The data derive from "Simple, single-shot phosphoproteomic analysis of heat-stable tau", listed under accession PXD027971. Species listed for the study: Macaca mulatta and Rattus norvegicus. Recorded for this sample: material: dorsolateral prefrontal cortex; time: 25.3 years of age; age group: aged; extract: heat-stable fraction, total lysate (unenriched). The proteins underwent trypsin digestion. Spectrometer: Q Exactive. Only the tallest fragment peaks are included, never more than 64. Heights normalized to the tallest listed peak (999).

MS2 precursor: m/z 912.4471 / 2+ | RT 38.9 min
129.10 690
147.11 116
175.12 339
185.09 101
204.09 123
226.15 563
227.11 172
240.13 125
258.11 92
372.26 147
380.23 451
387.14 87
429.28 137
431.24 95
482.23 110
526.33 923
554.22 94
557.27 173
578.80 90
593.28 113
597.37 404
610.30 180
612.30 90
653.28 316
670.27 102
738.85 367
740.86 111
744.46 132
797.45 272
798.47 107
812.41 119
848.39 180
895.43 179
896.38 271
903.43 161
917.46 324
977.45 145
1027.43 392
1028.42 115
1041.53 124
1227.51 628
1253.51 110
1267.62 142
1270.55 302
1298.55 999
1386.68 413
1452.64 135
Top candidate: AEAERPEEDAEAPGPKK (prob. 90%)
Molecular formula: C76H122N22O30; Backbone bonds with an ion: 8 of 16; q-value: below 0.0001; Neutral mass: 1822.880 Da
Labelled peaks: y1 = 147.11, y3 = 372.26, y4 = 429.28, y5 = 526.33, y6 = 597.37, y8 = 797.45, y12 = 1267.62, y15(2+) = 812.41, b5 = 557.27, b9 = 1027.43, b11 = 1227.51, b12 = 1298.55, b14 = 1452.64, y1-H2O = 129.10, a12 = 1270.55, precursor-H2O(2+) = 903.43, internal PK = 226.15, internal PGPK = 380.23